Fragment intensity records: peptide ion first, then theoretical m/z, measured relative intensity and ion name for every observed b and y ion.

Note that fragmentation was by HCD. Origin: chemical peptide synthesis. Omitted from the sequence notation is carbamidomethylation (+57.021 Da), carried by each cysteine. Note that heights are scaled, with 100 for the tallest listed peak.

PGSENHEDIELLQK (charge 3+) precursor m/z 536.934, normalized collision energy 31
'147.11' '37' y1, '155.08' '26' b2, '242.11' '5' b3, '275.17' '21' y2, '311.63' '34' b6++, '371.16' '4' b4, '376.15' '34' b7++, '388.26' '15' y3,
'433.67' '40' b8++, '485.20' '7' b5, '490.21' '13' b9++, '501.34' '15' y4, '554.73' '86' b10++, '562.80' '10' y9++, '611.27' '42' b11++, '619.82' '11' y10++,
'622.26' '10' b6, '630.38' '17' y5, '667.81' '5' b12++, '684.34' '4' y11++, '727.86' '29' y12++, '743.47' '14' y6, '756.37' '100' y13++, '858.49' '30' y7,
'866.33' '5' b8, '987.54' '16' y8, '1108.45' '13' b10, '1221.54' '9' b11, '1334.62' '3' b12

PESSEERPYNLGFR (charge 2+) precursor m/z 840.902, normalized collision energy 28
'175.12' '18' y1, '227.10' '9' b2, '379.21' '8' y3, '511.78' '21' y8++, '530.21' '5' b5, '576.30' '48' y9++, '659.25' '6' b6, '684.34' '8' y11++,
'727.85' '100' y12++, '792.38' '6' y13++, '815.35' '17' b7, '866.45' '36' y7, '1022.55' '5' y8, '1189.51' '6' b10, '1302.60' '6' b11, '1359.62' '7' b12,
'1506.69' '13' b13

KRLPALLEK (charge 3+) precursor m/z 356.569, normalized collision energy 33
'143.11' '1' b2++, '147.11' '100' y1, '195.12' '1' y3++, '199.65' '3' b3++, '248.17' '13' b4++, '251.67' '4' y4++, '276.16' '89' y2, '283.69' '15' b5++,
'285.20' '30' b2, '335.71' '5' y6++, '340.23' '15' b6++, '389.24' '87' y3, '396.78' '3' b7++, '398.29' '21' b3, '461.30' '2' b8++, '470.30' '7' y8++,
'495.34' '3' b4, '502.32' '41' y4, '566.38' '58' b5, '573.36' '25' y5, '670.41' '5' y6, '679.46' '42' b6, '792.55' '4' b7

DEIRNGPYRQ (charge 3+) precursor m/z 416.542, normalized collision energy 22
'147.08' '3' y1, '245.08' '16' b2, '257.63' '1' b4++, '282.15' '10' y4++, '303.18' '3' y2, '310.66' '4' y5++, '314.66' '1' b5++, '343.17' '2' b6++,
'445.73' '21' y7++, '466.24' '10' y3, '502.28' '100' y8++, '514.26' '1' b4, '551.28' '2' b9++, '563.29' '10' y4, '566.80' '5' y9++, '620.32' '1' y5,
'628.30' '3' b5, '685.33' '4' b6, '734.36' '1' y6

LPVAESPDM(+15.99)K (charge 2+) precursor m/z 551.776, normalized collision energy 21
'147.11' '11' y1, '211.14' '21' b2, '294.15' '28' y2, '310.21' '19' b3, '381.25' '10' b4, '446.71' '9' y8++, '495.23' '100' y9++, '506.23' '9' y4,
'510.29' '11' b5, '593.26' '13' y5, '722.30' '14' y6, '793.34' '30' y7, '809.40' '18' b8, '892.41' '26' y8, '956.44' '8' b9, '989.46' '8' y9

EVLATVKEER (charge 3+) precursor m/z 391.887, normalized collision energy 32
'175.12' '22' y1, '229.12' '3' b2, '281.15' '18' y4++, '304.16' '36' y2, '330.69' '21' y5++, '381.21' '47' y6++, '416.73' '61' y7++, '433.20' '44' y3,
'473.27' '22' y8++, '522.81' '1' y9++, '561.30' '100' y4, '660.37' '39' y5, '761.42' '30' y6, '832.45' '13' y7, '945.54' '1' y8

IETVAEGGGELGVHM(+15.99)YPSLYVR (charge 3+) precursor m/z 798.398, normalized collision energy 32
'175.12' '39' y1, '243.13' '100' b2, '344.18' '63' b3, '437.25' '11' y3, '591.29' '23' y9++, '669.34' '16' y11++, '725.88' '15' y12++, '734.42' '60' y6,
'790.40' '8' y13++, '818.91' '10' y14++, '847.42' '27' y15++, '875.93' '64' y16++, '897.48' '44' y7, '940.45' '49' y17++, '975.97' '88' y18++, '1025.51' '14' y19++,
'1044.52' '47' y8, '1076.03' '23' y20++, '1181.58' '30' y9, '1280.65' '10' y10, '1337.67' '17' y11

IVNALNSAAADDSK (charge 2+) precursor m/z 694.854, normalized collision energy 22
'147.11' '12' y1, '213.16' '46' b2, '327.20' '30' b3, '398.24' '40' b4, '511.32' '37' b5, '588.78' '49' y12++, '606.27' '37' y6, '638.31' '24' y13++,
'677.31' '100' y7, '764.34' '40' y8, '878.39' '76' y9, '991.47' '65' y10, '1062.51' '35' y11, '1176.55' '84' y12